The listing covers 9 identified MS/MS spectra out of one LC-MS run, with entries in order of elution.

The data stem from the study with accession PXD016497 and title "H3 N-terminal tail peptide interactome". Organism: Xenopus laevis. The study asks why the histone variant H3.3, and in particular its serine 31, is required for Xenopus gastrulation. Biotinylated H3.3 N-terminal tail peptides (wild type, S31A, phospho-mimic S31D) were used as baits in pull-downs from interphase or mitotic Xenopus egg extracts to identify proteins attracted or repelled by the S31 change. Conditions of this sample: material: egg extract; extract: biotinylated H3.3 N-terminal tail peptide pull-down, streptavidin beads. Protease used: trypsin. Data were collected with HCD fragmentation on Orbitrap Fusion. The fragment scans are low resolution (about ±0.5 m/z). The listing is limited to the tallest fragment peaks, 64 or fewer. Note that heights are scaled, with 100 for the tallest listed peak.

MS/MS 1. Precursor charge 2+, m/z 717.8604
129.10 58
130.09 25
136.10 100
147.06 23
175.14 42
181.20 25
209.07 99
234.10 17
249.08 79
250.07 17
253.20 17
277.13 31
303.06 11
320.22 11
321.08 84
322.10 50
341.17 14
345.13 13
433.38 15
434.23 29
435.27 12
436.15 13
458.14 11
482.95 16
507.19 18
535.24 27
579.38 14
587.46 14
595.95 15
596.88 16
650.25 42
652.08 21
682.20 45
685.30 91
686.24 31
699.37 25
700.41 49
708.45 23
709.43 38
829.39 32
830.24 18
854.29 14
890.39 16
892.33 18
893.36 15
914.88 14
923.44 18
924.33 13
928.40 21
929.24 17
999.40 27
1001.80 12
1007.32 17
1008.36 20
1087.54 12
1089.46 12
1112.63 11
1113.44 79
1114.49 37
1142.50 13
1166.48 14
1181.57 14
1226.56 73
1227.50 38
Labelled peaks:
- 175.14: y1
- 303.06: y2
- 682.20: y5
- 829.39: y6
- 928.40: y7
- 999.40: y8
- 1113.44: y9
- 1226.56: y10
- 209.07: b2
- 436.15: b4
- 507.19: b5
- 136.10: imm(Y)
- 830.24: y6 13C
- 1114.49: y9 13C
- 1227.50: y10 13C
Possible identities:
1) AHLNAVFSEYQR - 99%
Modified residues: none

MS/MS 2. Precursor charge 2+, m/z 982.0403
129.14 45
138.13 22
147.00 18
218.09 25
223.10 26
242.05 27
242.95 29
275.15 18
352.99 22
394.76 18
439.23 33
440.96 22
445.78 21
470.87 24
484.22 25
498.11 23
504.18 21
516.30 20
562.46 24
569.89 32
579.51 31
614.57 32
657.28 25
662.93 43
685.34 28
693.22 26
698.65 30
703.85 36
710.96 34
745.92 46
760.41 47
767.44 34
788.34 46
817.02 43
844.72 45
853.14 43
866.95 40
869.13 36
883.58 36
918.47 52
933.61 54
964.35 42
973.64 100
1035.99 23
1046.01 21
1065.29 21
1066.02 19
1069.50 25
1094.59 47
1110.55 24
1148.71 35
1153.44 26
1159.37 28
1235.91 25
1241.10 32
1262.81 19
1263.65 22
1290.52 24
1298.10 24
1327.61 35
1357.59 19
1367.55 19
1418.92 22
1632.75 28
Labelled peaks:
- 147.00: y1
- 218.09: y2
- 869.13: y8
- 1110.55: y10
- 242.05: b2
- 484.22: b4
- 853.14: b7
- 1094.59: b9
- 767.44: b13²⁺
- 1632.75: b14
- 817.02: b14²⁺
- 352.99: b3-NH3
- 1290.52: a11
- 973.64: prec-NH3²⁺
Possible identities:
1) LQQNLQQIQHSTNVLAK - 98%
Modified residues: none

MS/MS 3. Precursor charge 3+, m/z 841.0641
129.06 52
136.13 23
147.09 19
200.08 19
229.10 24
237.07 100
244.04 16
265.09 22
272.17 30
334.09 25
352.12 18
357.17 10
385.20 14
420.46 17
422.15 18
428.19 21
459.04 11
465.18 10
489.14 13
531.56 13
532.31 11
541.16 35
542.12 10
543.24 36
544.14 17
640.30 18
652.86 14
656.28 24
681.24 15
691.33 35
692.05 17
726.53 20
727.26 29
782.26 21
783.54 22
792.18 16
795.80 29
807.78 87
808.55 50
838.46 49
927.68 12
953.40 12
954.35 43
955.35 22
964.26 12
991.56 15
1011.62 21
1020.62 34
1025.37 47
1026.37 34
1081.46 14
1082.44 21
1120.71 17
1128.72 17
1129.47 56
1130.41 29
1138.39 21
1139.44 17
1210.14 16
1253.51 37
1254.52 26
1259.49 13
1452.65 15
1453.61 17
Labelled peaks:
- 272.17: y2
- 385.20: y3
- 541.16: y5
- 640.30: y6
- 838.46: y8
- 1081.46: y10
- 1452.65: y13
- 727.26: y13²⁺
- 795.80: y14²⁺
- 927.68: y16²⁺
- 991.56: y18²⁺
- 1129.47: y21²⁺
- 807.78: y22³⁺
- 265.09: b2
- 352.12: b3
- 656.28: b12²⁺
- 334.09: b3-H2O
- 465.18: b4-H2O
- 237.07: a2
- 136.13: imm(Y)
- 542.12: y5 13C
Possible identities:
1) TYSMGGAYTHNQENEPTVGVIPR - 99%
Modified residues: none

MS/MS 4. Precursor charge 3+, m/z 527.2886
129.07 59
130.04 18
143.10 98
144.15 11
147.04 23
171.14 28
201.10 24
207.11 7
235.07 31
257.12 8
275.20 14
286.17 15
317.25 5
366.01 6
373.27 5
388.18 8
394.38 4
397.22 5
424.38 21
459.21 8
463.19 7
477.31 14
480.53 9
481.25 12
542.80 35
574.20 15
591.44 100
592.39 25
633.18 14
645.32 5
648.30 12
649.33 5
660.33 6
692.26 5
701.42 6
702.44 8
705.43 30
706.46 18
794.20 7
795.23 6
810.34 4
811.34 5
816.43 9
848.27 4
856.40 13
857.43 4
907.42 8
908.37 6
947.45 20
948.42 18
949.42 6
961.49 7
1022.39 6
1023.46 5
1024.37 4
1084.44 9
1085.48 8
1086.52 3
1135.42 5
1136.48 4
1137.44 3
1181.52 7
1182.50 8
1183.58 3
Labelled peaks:
- 147.04: y1
- 275.20: y2
- 388.18: y3
- 459.21: y4
- 701.42: y6
- 816.43: y7
- 947.45: y8
- 1084.44: y9
- 542.80: y9²⁺
- 1181.52: y10
- 591.44: y10²⁺
- 648.30: y11²⁺
- 705.43: y12²⁺
- 171.14: b2
- 286.17: b3
- 633.18: b6
- 317.25: b6²⁺
- 129.07: y1-H2O
- 257.12: y2-H2O
- 143.10: a2
Possible identities:
1) AVDLPHMDIEALKK - 99%
Modified residues: none

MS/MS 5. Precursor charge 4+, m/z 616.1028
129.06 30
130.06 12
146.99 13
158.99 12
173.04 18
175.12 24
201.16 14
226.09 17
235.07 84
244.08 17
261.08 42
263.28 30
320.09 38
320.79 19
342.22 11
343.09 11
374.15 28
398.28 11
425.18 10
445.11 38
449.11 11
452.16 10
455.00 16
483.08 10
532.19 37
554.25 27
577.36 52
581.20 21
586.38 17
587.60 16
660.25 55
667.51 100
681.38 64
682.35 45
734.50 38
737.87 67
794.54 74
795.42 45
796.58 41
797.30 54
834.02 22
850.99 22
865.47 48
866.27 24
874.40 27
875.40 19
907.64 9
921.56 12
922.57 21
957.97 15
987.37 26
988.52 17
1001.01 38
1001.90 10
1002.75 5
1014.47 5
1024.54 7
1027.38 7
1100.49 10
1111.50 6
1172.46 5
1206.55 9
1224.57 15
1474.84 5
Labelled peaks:
- 146.99: y1
- 261.08: y2
- 374.15: y3
- 445.11: y4
- 532.19: y5
- 660.25: y7
- 874.40: y9
- 987.37: y10
- 1100.49: y11
- 834.02: y16²⁺
- 554.25: b5
- 398.28: b7²⁺
- 1224.57: b11
- 681.38: b12²⁺
- 1474.84: b13
- 737.87: b13²⁺
- 794.54: b14²⁺
- 850.99: b15²⁺
- 734.50: b21³⁺
- 129.06: y1-H2O
- 244.08: y2-NH3
- 1206.55: b11-H2O
- 875.40: y9 13C
- 988.52: y10 13C
Possible identities:
1) LGQRVIQVENSHIILTGASALNK - 99%
Modified residues: none; From protein: acetyl-CoA carboxylase (LOC108715603, A0A1L8HZX3)

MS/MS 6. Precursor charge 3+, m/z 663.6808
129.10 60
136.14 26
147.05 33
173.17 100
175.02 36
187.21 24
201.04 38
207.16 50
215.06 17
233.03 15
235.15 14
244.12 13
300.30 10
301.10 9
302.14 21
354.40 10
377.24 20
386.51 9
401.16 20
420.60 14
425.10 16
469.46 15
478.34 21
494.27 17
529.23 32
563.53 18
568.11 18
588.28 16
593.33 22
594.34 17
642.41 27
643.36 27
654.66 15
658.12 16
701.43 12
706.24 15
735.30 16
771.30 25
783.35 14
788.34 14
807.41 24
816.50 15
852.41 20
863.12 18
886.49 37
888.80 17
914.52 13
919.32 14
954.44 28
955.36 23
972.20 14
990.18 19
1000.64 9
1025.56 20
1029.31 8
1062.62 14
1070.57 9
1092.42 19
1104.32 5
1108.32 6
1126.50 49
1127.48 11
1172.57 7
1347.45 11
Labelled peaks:
- 175.02: y1
- 401.16: y3
- 201.04: y3²⁺
- 529.23: y4
- 642.41: y5
- 771.30: y6
- 886.49: y7
- 1070.57: y9
- 701.43: y12²⁺
- 783.35: y13²⁺
- 425.10: b4
- 588.28: b5
- 919.32: b8
- 990.18: b9
- 1347.45: b12
- 568.11: y14³⁺ or b15³⁺
Possible identities:
1) SAEHYTETALDEIKLLR - 99%
Modified residues: none

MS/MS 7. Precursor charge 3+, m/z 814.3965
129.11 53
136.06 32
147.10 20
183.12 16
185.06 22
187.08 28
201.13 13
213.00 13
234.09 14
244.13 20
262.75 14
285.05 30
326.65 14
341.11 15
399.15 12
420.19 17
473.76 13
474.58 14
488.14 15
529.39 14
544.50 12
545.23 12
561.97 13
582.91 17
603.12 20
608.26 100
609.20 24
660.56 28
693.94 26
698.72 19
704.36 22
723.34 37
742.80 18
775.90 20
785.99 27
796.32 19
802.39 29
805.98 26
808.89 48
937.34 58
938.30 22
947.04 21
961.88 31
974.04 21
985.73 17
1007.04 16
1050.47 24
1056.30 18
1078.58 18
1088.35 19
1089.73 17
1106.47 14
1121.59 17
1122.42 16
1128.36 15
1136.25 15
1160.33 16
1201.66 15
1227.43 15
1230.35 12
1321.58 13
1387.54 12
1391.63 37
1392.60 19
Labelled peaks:
- 147.10: y1
- 234.09: y2
- 608.26: y5
- 723.34: y6
- 937.34: y8
- 1050.47: y9
- 1121.59: y10
- 1321.58: y12
- 961.88: y18²⁺
- 1136.25: y21²⁺
- 285.05: b3
- 1391.63: b14
- 129.11: y1-H2O
- 420.19: a4
- 136.06: imm(Y)
- 609.20: y5 13C
- 938.30: y8 13C
- 1392.60: b14 13C
Possible identities:
1) LGNYAGAVRDCEAAITIDPNYSK - 99%
Modified residues: none

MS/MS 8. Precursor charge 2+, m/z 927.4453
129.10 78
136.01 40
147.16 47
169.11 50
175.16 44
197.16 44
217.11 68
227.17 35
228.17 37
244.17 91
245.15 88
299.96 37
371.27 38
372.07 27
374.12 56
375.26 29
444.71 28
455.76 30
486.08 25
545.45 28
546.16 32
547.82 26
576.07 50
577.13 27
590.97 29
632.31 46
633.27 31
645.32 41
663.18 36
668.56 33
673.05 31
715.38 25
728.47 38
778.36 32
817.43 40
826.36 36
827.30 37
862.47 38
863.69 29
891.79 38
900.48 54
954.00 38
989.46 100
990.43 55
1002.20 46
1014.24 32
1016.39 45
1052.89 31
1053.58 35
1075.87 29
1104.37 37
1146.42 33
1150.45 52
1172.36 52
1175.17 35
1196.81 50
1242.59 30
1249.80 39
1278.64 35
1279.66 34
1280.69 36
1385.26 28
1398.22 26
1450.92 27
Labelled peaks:
- 147.16: y1
- 244.17: y2
- 545.45: y5
- 632.31: y6
- 989.46: y9
- 1104.37: y10
- 1278.64: y12
- 826.36: y15²⁺
- 299.96: b3
- 576.07: b5
- 663.18: b6
- 129.10: y1-H2O
- 175.16: a2
- 990.43: y9 13C
- 1279.66: y12 13C
Possible identities:
1) SDPFESSDPFISSTLPK - 99%
Modified residues: none

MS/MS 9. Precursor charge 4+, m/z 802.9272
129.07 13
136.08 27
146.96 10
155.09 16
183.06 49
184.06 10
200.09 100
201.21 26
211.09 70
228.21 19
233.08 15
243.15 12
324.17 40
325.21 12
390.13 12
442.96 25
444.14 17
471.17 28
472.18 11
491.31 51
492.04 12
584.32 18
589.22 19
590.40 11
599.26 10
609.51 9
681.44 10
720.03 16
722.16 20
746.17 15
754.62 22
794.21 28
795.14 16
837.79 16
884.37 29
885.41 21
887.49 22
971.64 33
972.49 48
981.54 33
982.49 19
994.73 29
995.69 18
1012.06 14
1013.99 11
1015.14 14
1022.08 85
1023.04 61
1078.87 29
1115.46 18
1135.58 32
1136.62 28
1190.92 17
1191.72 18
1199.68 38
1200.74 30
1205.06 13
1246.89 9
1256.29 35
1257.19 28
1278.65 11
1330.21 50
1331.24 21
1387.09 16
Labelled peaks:
- 146.96: y1
- 390.13: y4
- 589.22: y6
- 887.49: y10
- 754.62: y15²⁺
- 971.64: y19²⁺
- 1022.08: y20²⁺
- 1078.87: y21²⁺
- 1135.58: y22²⁺
- 1199.68: y23²⁺
- 1256.29: y24²⁺
- 994.73: y28³⁺
- 228.21: b2
- 129.07: y1-H2O
- 211.09: b2-NH3
- 681.44: b6-NH3
- 200.09: a2 or y2-H2O
- 136.08: imm(Y)
Possible identities:
1) NIPLIFLQNITGFMVGRDYEAGGIAKDGAK - 90%
Modified residues: none